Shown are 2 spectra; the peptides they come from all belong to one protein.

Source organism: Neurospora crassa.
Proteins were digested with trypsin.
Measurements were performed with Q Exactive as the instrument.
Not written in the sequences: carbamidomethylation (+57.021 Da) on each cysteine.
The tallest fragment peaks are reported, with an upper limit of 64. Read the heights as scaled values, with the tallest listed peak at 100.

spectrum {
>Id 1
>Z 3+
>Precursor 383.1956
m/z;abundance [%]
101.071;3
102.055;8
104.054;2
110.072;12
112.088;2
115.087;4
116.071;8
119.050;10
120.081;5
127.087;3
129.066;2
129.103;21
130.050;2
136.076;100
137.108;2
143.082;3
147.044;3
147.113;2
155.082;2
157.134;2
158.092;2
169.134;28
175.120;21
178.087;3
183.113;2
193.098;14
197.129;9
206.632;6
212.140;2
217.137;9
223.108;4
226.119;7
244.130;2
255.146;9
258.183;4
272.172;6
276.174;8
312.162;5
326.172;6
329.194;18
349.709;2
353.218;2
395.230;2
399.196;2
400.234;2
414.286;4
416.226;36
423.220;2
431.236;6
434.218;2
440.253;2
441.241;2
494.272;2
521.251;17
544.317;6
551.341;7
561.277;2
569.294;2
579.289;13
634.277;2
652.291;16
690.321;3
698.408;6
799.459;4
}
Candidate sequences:
1. DKPVEYSGPR (0.98)
Peak identities:
102.055 → E immonium
112.088 → R-NH3 immonium
127.087 → int. GP-CO
136.076 → Y immonium
155.082 → int. GP
158.092 → y1-NH3
169.134 → int. PV-CO
175.120 → y1
197.129 → int. PV
226.119 → b2-H2O
244.130 → b2
255.146 → y2-NH3
272.172 → y2
326.172 → int. PVE
329.194 → y3
399.196 → y4-NH3
416.226 → y4
423.220 → b4-NH3
440.253 → b4
561.277 → y5-H2O
569.294 → b5
579.289 → y5
690.321 → y6-H2O

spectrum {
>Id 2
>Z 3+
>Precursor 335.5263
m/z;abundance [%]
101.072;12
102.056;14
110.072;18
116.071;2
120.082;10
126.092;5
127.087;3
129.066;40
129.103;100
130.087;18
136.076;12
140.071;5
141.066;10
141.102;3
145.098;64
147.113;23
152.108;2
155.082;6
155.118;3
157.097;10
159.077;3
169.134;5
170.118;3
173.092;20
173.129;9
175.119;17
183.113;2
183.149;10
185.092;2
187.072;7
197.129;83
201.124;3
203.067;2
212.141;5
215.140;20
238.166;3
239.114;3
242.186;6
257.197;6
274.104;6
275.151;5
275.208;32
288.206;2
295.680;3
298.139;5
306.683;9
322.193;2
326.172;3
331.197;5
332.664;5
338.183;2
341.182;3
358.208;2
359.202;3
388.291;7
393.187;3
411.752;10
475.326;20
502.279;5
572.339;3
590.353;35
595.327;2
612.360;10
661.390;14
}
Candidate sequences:
1. EITADSIKK (0.99)
Peak identities:
102.056 → a1
129.103 → y1-H2O
130.087 → y1-NH3
147.113 → y1
215.140 → a2
238.166 → y4^2
257.197 → y2-H2O
274.104 → int. ADS
275.208 → y2
295.680 → y5^2
322.193 → y6-H2O^2
326.172 → b3-H2O
331.197 → y6^2
388.291 → y3
475.326 → y4
572.339 → y5-H2O
590.353 → y5
661.390 → y6

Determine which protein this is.
Protein disulfide-isomerase (NCU09223, Q7S399).

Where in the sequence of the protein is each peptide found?
EITADSIKK (322-330), DKPVEYSGPR (442-451).

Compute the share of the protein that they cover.
That is 19 of 505 residues, so 4%.